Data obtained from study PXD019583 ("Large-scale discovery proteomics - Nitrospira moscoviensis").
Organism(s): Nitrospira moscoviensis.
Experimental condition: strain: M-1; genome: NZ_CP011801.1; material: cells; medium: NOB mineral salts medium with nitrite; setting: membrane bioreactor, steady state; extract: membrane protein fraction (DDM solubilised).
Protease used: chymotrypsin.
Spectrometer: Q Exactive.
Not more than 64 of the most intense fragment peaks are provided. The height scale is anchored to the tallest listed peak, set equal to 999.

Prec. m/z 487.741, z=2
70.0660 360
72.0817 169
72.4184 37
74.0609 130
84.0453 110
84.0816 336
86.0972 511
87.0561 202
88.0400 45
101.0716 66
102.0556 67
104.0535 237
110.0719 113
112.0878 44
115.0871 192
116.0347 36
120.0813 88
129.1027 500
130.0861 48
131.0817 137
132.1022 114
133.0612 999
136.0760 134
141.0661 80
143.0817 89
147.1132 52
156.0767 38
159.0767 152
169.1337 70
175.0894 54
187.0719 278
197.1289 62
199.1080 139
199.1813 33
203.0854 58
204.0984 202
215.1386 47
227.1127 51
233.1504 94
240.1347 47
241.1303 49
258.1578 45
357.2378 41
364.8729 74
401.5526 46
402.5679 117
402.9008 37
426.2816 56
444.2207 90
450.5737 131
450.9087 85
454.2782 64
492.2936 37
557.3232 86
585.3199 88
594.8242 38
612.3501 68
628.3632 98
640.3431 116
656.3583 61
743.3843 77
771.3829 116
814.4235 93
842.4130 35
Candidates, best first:
  ADTRPVMAN (99%)
Modifications: none
Matched intensity: 44%
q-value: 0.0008
Source protein: Putative Outer membrane protein, OmpA/MotB family (NITMOv2_0198, A0A0K2G6R5)
Residues: 389-397
Species: Nitrospira moscoviensis
Measured neutral mass: 973.467 Da
Termini: one end was not made by the enzyme
Order taken from the database: A1-D2, T3-R4, P5-V6
Fragment ions: 133.0612 is y_1; 204.0984 is y_2; 187.0719 is b_2; 444.2207 is b_4; 640.3431 is b_6; 771.3829 is b_7; 842.4130 is b_8; 116.0347 is y_1-NH3; 159.0767 is a_2; 612.3501 is a_6; 743.3843 is a_7; 814.4235 is a_8; 454.2782 is int TRPV; 70.0660 is Imm-P; 72.0817 is Imm-V; 74.0609 is Imm-T; 87.0561 is Imm-N; 88.0400 is Imm-D; 104.0535 is Imm-M; 112.0878 is Imm-R-NH3